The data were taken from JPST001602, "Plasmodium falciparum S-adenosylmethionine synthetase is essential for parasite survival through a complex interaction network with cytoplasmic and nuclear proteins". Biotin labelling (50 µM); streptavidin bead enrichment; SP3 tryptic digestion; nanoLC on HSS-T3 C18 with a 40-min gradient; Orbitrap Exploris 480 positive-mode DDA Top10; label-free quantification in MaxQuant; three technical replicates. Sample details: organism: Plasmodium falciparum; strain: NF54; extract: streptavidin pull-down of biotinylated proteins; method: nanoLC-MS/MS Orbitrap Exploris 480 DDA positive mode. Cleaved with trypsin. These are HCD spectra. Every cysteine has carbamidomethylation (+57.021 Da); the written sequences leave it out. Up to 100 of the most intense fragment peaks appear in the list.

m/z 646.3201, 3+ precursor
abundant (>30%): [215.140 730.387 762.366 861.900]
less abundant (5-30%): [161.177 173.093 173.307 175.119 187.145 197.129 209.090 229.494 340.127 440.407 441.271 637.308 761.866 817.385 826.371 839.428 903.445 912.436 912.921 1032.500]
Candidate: ITAENSNDSFKPTSGNVR (90%)
Modifications: none; Mass error: +5.1 ppm; Cleavages seen: 6 of 17
Explained peaks:
175.119  y1
730.387  y7
761.866  y14++
826.371  y15++
861.900  y16++
912.436  y17++
215.140  b2
817.385  y15-H2O++
197.129  b2-H2O
187.145  a2
173.093  int. TA
762.366  y14++ isotope